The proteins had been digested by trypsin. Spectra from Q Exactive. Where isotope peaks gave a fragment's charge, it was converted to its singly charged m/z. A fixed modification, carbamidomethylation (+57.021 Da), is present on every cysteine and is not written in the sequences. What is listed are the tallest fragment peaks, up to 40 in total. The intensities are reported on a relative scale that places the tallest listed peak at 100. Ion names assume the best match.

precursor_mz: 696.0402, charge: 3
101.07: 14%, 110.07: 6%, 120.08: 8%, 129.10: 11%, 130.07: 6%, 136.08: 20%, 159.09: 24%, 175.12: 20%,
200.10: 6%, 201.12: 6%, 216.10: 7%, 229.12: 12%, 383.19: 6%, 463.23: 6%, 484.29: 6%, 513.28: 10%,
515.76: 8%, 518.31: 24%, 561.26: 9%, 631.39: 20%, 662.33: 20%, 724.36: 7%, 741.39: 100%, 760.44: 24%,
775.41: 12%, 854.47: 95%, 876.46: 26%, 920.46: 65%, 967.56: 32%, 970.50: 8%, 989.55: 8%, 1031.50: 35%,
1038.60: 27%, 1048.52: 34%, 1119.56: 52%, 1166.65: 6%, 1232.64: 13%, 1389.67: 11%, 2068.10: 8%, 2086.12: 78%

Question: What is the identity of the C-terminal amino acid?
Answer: Arginine, written R.

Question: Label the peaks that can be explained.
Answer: 175.12 y1, 518.31 y4, 631.39 y5, 760.44 y6, 920.46 y7, 1048.52 y8, 1119.56 y9, 1232.64 y10, 513.28 b4, 741.39 b6, 854.47 b7, 967.56 b8, 1038.60 b9, 1166.65 b10, 1031.50 y8-NH3, 515.76 y8-H2O++, 724.36 b6-NH3, 2086.12 precursor, 200.10 int AQ, 201.12 int IS, 216.10 int SQ, 229.12 int LD, 101.07 immonium Q

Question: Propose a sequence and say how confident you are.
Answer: RNIELDILAQCEISQKR, 99%

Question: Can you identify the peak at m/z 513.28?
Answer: Assignment for m/z 513.28: b4, i.e. the first 4 residues (RNIE), charge 1+.